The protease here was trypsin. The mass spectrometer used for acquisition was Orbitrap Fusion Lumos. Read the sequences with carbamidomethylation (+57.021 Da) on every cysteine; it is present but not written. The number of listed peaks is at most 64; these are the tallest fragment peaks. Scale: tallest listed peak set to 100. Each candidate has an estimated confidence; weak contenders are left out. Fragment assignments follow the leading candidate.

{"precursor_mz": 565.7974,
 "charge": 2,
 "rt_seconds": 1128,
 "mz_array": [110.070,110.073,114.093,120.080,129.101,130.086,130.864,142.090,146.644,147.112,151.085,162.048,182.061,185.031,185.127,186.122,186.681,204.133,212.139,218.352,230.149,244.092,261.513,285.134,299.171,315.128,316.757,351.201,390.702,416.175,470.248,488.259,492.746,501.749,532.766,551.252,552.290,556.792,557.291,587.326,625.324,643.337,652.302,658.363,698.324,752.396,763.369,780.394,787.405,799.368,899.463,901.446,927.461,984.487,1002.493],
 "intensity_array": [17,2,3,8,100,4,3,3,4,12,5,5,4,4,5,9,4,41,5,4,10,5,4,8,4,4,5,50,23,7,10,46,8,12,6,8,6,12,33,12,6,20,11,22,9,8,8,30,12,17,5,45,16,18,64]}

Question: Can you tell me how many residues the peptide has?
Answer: 10 residues in total.

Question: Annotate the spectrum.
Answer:
y1 +K	147.112
y2 +G	204.133
y3 +F	351.201
y4 +H	488.259
y5 +V	587.326
y6 +A	658.363
y7 +E	787.405
y8 +N	901.446
y9 +T	1002.493
y9++	501.749
b2 +KT	230.149
b6	643.337
b7 +H	780.394
b7++	390.702
b8 +F	927.461
b9 +G	984.487
b9++	492.746
y1-H2O	129.101
y1-NH3	130.086
y2-H2O	186.122
y4-H2O	470.248
b2-H2O	212.139
b6-H2O	625.324
b7-NH3	763.369
a7	752.396
a8	899.463
parent-H2O++	556.792
int NE	244.092
int HF	285.134
int NEA	315.128
int TNEA	416.175
H immonium	110.070
F immonium	120.080

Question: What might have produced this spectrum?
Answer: KTNEAVHFGK
Confidence: secure
Also possible: none

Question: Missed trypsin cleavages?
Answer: Yes, 1; the enzyme did not cut after K1.